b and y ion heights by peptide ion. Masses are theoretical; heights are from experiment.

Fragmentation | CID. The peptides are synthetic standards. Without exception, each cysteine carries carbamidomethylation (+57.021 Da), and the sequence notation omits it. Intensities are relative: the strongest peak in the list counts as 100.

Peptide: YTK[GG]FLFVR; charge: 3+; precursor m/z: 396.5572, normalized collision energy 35
767.409 6% "b5"
681.408 2% "y5"
654.325 8% "b4"
534.340 14% "y4"
512.801 5% "y7(2+)"
507.256 4% "b3"
462.277 18% "y6(2+)"
457.742 15% "b6(2+)"
421.256 100% "y3"
384.208 44% "b5(2+)"
341.208 6% "y5(2+)"
327.666 7% "b4(2+)"
274.187 24% "y2"
267.674 14% "y4(2+)"
265.118 8% "b2"
254.132 2% "b3(2+)"
211.132 12% "y3(2+)"
175.119 3% "y1"

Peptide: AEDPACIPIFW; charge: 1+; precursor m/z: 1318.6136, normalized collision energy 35
1118.534 4% "y9"
1114.524 69% "b10"
1003.507 13% "y8"
967.455 23% "b9"
854.371 3% "b8"
835.417 4% "y6"
757.319 100% "b7"
675.386 6% "y5"
644.234 3% "b6"
562.302 39% "y4"

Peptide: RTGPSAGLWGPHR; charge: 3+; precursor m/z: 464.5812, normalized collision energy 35
983.506 4% "b10"
926.484 7% "b9"
822.437 4% "y7"
765.415 4% "y6"
740.405 100% "b8"
652.331 96% "y5"
627.321 74% "b7"
618.318 5% "y12(2+)"
609.312 33% "b12(2+)"
570.299 16% "b6"
539.283 3% "y10(2+)"
499.262 5% "b5"
492.257 27% "b10(2+)"
447.241 29% "y8(2+)"
412.230 16% "b4"
409.231 64% "y3"
383.211 12% "y6(2+)"
370.706 12% "b8(2+)"
326.669 64% "y5(2+)"
315.178 3% "b3"
314.164 14% "b7(2+)"
312.178 7% "y2"
285.653 1% "b6(2+)"
233.630 15% "y4(2+)"
205.119 8% "y3(2+)"
175.119 23% "y1"
158.092 1% "b3(2+)"
156.593 1% "y2(2+)"

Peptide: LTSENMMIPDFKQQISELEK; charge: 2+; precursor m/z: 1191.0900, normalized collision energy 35
1836.923 1% "y15"
1776.866 3% "b15"
1705.883 5% "y14"
1574.842 12% "y13"
1535.723 2% "b13"
1461.758 100% "y12"
1407.665 3% "b12"
1364.706 2% "y11"
1249.679 18% "y10"
1134.548 2% "y19(2+)"
1132.501 2% "b10"
1118.037 2% "b19(2+)"
1102.610 4% "y9"
1084.024 6% "y18(2+)"
1040.508 2% "y17(2+)"
975.987 6% "y16(2+)"
974.515 5% "y8"
920.422 9% "b8"
846.457 3% "y7"
807.338 5% "b7"
787.925 1% "y13(2+)"
731.383 4% "y12(2+)"
718.398 2% "y6"
676.297 3% "b6"
605.314 4% "y5"
545.257 1% "b5"
518.282 1% "y4"
389.239 1% "y3"

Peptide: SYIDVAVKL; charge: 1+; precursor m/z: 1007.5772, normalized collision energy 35
876.483 14% "b8"
757.482 8% "y7"
748.388 86% "b7"
649.319 100% "b6"
644.398 11% "y6"
578.282 25% "b5"
529.371 23% "y5"
479.214 23% "b4"
430.302 20% "y4"
364.187 3% "b3"
359.265 8% "y3"

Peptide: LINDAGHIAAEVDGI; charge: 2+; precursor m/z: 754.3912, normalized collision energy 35
1376.680 4% "b14"
1319.659 6% "b13"
1281.607 8% "y13"
1204.632 78% "b12"
1167.564 3% "y12"
1105.564 100% "b11"
1052.537 6% "y11"
981.500 11% "y10"
976.521 62% "b10"
924.479 2% "y9"
905.484 59% "b9"
834.447 20% "b8"
787.420 3% "y8"
721.363 8% "b7"
697.849 5% "y14(2+)"
688.844 69% "b14(2+)"
674.336 13% "y7"
660.333 73% "b13(2+)"
641.307 8% "y13(2+)"
603.298 60% "y6"
553.285 42% "b11(2+)"
532.261 19% "y5"
527.282 4% "b5"
488.764 2% "b10(2+)"
456.245 5% "b4"
403.219 19% "y4"
341.218 2% "b3"
304.150 18% "y3"
227.175 2% "b2"

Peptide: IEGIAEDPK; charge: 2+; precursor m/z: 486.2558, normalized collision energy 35
858.420 7% "y8"
729.378 100% "y7"
728.346 49% "b7"
672.356 3% "y6"
613.319 2% "b6"
559.272 39% "y5"
413.239 16% "b4"
359.193 4% "y3"
300.155 7% "b3"
244.166 45% "y2"
243.134 33% "b2"

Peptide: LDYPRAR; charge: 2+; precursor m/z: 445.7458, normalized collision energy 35
645.336 2% "b5"
499.310 1% "y4"
389.204 1% "y6(2+)"
331.690 100% "y5(2+)"
323.171 3% "b5(2+)"
250.159 2% "y4(2+)"